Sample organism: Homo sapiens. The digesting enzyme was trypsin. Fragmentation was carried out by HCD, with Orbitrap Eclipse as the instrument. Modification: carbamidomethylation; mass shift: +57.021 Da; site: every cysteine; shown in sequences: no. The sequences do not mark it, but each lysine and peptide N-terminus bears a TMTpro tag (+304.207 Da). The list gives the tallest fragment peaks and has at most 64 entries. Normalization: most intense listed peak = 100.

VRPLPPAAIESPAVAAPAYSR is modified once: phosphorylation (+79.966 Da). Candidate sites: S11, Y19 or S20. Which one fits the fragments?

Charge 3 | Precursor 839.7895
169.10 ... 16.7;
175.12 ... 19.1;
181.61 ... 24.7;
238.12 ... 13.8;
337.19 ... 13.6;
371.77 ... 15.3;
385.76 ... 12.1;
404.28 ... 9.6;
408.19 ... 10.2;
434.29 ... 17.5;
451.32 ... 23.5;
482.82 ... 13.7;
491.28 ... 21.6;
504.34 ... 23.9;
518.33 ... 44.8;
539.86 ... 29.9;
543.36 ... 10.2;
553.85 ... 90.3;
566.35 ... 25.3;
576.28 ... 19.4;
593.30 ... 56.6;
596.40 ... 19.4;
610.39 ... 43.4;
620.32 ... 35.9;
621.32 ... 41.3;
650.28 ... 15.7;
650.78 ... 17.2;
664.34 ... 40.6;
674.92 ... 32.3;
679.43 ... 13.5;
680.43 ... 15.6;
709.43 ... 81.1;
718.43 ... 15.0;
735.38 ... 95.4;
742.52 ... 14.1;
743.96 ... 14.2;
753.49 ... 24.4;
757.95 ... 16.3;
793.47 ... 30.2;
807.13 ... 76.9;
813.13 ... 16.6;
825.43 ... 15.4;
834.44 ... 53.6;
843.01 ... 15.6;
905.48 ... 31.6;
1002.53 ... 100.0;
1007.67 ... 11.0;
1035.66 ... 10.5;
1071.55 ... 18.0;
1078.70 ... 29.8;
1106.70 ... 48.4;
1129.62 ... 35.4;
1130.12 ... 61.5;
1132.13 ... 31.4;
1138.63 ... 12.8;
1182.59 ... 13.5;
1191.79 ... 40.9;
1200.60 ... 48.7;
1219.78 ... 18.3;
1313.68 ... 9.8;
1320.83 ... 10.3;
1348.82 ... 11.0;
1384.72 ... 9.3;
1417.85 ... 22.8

y5 at 593.30, y7 at 735.38 and y10 at 1002.53: consistent with S11, not with Y19. Judged by y5 at 593.30, y7 at 735.38 and y10 at 1002.53, the fit is to S11 and not to S20. S11 carries the modification: VRPLPPAAIES[Phospho]PAVAAPAYSR.

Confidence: 0.99
Interpreted peaks:
175.12	y1
593.30	y5
664.34	y6
735.38	y7
834.44	y8
905.48	y9
1002.53	y10
404.28	b1
385.76	b4^2
434.29	b5^2
482.82	b6^2
1035.66	b7
518.33	b7^2
1106.70	b8
553.85	b8^2
1219.78	b9
610.39	b9^2
1348.82	b10
674.92	b10^2
408.19	y3-17
576.28	y5-17
1071.55	y11-98
1200.60	y12-98
1313.68	y13-98
1384.72	y14-98
825.43	y17-98^2
543.36	b2-17
753.49	b4-17
1417.85	b11-98
709.43	b11-98^2
757.95	b12-98^2
793.47	b13-98^2
843.01	b14-98^2
1007.67	a7
1078.70	a8
1191.79	a9
1320.83	a10
807.13	prec-98^3
169.10	internal-PA
337.19	internal-PPAA